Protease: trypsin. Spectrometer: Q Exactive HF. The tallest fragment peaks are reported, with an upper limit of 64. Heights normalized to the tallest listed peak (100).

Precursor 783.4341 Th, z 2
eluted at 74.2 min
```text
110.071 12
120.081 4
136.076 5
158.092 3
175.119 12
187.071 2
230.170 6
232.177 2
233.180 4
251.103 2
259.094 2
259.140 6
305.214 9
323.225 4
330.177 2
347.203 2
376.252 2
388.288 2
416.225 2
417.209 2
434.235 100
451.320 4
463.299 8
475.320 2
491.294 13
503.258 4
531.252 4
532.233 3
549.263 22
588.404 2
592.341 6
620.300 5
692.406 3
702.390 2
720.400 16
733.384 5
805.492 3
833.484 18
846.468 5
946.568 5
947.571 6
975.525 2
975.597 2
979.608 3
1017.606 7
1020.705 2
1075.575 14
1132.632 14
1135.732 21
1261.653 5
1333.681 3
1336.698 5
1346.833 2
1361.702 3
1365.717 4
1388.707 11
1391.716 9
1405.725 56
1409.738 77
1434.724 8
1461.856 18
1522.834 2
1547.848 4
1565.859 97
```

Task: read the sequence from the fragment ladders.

The precursor at m/z 783.4341, charge 2+, has a neutral mass of 1564.854 Da.

The y series is read from the C-terminus and starts from water plus a proton (19.018):
y1 175.119: +156.101 = R
y3 347.203: +172.084 = a gap that fits A + T (order open)
y4 434.235: +87.032 = S
y5 549.263: +115.028 = a mass that would fit D
y6 620.300: +71.037 = A
y7 733.384: +113.084 = L/I
y8 846.468: +113.084 = L/I
y10 1075.575: +229.107 = a gap that fits Q + T (order open)
What is left from the last y ion to MH+: 490.29 = W with the terminal +304.21

From a start of one proton (1.007), the b ions read from the N-terminal end:
b1 491.294: +490.287 = W with the terminal +304.21
b2 592.341: +101.047 = T
b3 720.400: +128.059 = Q
b4 833.484: +113.084 = L/I
b5 946.568: +113.084 = L/I
b6 1017.606: +71.038 = A
b7 1132.632: +115.026 = a mass that would fit D

The steps fix [TMTpro]-WTQLLA{115.026}S{172.084}R, where a mass stands for residues that they leave open. Mass does not tell L from I, so L stands for either.

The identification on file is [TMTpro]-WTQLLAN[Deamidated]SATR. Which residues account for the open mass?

Gap 115.026 -> N[Deamidated] (115.027)
Gap 172.084 -> AT (172.085)
Total: 1564.853 Da calculated, 1564.854 Da from the precursor.

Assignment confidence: very high
Ion assignments: 158.09 = y1-NH3+ | 175.12 = y1+ | 187.07 = internal AN[Deamidated] | 259.14 = y2-NH3+ | 305.21 = whole tag | 330.18 = y3-NH3+ | 347.20 = y3+ | 416.23 = y4-H2O+ | 417.21 = y4-NH3+ | 434.24 = y4+ | 463.30 = a1+ | 491.29 = b1+ | 531.25 = y5-H2O+ | 532.23 = y5-NH3+ | 549.26 = y5+ | 592.34 = b2+ | 620.30 = y6+ | 692.41 = a3+ | 702.39 = b3-H2O+ | 720.40 = b3+ | 733.38 = y7+ | 805.49 = a4+ | 833.48 = b4+ | 846.47 = y8+ | 946.57 = b5+ | 1017.61 = b6+ | 1075.58 = y10+ | 1132.63 = b7+ | 1565.86 = precursor+